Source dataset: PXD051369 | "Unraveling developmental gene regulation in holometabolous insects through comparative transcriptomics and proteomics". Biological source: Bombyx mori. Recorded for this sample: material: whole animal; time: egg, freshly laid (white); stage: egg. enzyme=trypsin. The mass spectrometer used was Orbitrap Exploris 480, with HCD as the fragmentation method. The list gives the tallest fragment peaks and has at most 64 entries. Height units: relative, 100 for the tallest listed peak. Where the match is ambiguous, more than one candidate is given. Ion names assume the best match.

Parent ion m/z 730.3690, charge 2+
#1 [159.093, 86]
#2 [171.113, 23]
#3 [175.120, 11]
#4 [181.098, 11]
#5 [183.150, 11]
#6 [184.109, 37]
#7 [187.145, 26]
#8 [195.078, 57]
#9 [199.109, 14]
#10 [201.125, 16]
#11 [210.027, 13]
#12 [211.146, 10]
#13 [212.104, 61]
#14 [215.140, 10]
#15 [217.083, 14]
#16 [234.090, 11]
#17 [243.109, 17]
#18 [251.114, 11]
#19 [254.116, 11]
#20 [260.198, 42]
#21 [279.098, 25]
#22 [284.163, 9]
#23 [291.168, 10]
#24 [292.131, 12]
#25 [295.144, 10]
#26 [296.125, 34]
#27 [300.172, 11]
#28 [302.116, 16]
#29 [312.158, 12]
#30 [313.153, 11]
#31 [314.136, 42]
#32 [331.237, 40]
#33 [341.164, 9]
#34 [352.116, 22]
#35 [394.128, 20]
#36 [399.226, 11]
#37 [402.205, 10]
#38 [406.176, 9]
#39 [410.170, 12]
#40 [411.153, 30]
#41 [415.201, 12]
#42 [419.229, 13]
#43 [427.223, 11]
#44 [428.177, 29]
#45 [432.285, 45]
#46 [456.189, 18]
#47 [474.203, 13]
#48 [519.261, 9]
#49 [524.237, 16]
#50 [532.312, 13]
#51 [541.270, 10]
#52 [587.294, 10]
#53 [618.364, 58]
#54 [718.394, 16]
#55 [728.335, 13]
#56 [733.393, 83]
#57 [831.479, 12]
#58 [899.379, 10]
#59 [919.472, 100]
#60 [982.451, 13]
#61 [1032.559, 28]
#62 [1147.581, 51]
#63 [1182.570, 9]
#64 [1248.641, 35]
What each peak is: {"y2 +LK": 260.20, "y3 +A": 331.24, "y4 +T": 432.29, "y5 +W": 618.36, "y6 +D": 733.39, "y7 +W": 919.47, "y8 +L": 1032.56, "y9 +D": 1147.58, "y10 +T": 1248.64, "b2 +NP": 212.10, "b3 +T": 313.15, "b4 +D": 428.18, "b5 +L": 541.27, "b2-NH3": 195.08, "b3-H2O": 295.14, "b3-NH3": 296.13, "b4-H2O": 410.17, "b4-NH3": 411.15, "b5-NH3": 524.24, "a2": 184.11, "PT-CO internal": 171.11, "PT-H2O internal": 181.10, "PT internal": 199.11, "TD internal": 217.08, "LW internal": 300.17, "WD internal": 302.12, "PTD internal": 314.14, "DLW internal": 415.20, "PTDL internal": 427.22, "DWTA internal": 474.20, "PTDLWD internal": 728.34, "immonium W": 159.09}
Assignment: NPTDLWDWTALK
P(correct): 99%
Chemical formula: C68H98N16O20
Theoretical neutral mass: 1458.7143 Da
Intensity explained: 72%
Backbone bonds with an ion: 9 of 11
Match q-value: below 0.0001
Taxon: Bombyx mori
Measured neutral mass: 1458.723 Da
Looks chimeric with: AFAEIIPWIQSGK, charge 2, m/z 730.40; its peaks: y3 291.17, y4 419.23, y5 532.31, y6 718.39